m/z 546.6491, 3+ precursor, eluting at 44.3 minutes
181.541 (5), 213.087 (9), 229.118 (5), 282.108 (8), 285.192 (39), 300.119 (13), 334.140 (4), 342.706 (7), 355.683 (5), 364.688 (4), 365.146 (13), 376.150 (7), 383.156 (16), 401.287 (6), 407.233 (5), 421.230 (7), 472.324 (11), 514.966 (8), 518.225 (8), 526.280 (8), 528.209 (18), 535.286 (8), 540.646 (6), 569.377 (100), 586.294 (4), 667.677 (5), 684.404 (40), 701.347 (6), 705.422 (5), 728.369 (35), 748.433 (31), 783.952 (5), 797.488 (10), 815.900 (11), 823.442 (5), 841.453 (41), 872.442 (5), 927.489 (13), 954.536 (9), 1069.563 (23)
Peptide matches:
  AATNRVDILDPALLR [very high, 99%]
Modified residues: none
Precursor mass error: -0.4 ppm
Bond coverage: 8 of 14
From protein: 26S proteasome regulatory subunit 6A (PSMC3, P17980)
Residues: 330-344
Species: Homo sapiens
Peptide ends: one end was not made by the enzyme
Identified fragments:
* 213.087 = DP internal
* 229.118 = DI internal
* 285.192 = y5^2
* 342.706 = y6^2
* 355.683 = b7-H2O^2
* 364.688 = b7^2
* 401.287 = y3
* 421.230 = b8^2
* 472.324 = y4
* 526.280 = b10-H2O^2
* 535.286 = b10^2
* 540.646 = p-H2O^3
* 569.377 = y5
* 684.404 = y6
* 728.369 = b7
* 748.433 = y13^2
* 783.952 = y14^2
* 797.488 = y7
* 823.442 = b8-H2O
* 841.453 = b8
* 954.536 = b9
* 1069.563 = b10

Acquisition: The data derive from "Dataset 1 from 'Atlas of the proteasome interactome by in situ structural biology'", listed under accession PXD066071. Taxonomy: Homo sapiens. The sample: treatment: in situ SDA crosslinking with UV; fraction: SEC fraction 8. Digested with trypsin. Acquisition instrument: Orbitrap Eclipse.